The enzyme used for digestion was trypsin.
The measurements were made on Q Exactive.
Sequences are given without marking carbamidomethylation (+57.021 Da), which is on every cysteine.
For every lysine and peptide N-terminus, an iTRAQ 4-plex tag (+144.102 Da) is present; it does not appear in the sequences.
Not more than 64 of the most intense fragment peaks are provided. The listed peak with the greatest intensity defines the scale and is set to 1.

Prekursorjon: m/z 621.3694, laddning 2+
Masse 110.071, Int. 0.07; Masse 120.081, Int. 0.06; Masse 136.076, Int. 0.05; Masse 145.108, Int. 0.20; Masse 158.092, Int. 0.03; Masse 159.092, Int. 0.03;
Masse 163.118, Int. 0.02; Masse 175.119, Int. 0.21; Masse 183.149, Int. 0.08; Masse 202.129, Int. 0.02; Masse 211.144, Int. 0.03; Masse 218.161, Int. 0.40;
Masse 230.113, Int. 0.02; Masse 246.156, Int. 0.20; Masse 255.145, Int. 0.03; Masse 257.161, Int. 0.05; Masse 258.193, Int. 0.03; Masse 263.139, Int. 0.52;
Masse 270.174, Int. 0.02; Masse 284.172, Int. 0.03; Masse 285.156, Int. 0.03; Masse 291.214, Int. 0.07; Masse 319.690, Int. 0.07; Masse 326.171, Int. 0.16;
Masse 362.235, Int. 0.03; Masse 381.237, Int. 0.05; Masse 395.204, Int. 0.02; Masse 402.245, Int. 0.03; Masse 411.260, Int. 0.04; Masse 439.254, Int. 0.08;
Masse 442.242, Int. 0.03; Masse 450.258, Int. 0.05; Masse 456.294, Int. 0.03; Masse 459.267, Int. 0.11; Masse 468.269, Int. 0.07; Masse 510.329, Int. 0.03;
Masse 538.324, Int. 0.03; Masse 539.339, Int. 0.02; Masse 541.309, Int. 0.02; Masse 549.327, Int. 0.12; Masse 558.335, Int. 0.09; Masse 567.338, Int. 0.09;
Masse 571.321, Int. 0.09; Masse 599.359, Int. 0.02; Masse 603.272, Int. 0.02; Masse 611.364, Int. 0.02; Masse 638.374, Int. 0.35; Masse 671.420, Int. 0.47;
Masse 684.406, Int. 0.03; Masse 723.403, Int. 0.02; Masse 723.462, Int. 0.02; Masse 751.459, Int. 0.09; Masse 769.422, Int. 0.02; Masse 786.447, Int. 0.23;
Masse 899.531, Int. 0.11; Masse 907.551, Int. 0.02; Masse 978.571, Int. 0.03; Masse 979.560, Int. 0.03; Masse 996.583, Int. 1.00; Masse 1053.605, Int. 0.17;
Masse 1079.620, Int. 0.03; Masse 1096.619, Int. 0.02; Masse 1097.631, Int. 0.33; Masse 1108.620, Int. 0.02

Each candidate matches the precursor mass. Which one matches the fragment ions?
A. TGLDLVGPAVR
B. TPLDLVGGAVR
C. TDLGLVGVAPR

TPLDLVGGAVR (B). Matching b and y ions: 3 for A, 12 for B and 4 for C.

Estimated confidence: almost certain, 99%
Explained peaks:
145.108	tag ion
158.092	y1-NH3+
175.119	y1+
183.149	int(PL-CO)
211.144	int(PL)
218.161	a1+
246.156	b1+
257.161	y2-NH3+
285.156	int(VGGA)
326.171	int(PLD)
402.245	y4+
439.254	int(PLDL)
442.242	y5-NH3+
456.294	b3+
459.267	y5+
538.324	int(PLDLV)
541.309	y6-NH3+
558.335	y6+
571.321	b4+
671.420	y7+
684.406	b5+
769.422	y8-NH3+
786.447	y8+
899.531	y9+
978.571	y10-H2O+
979.560	y10-NH3+
996.583	y10+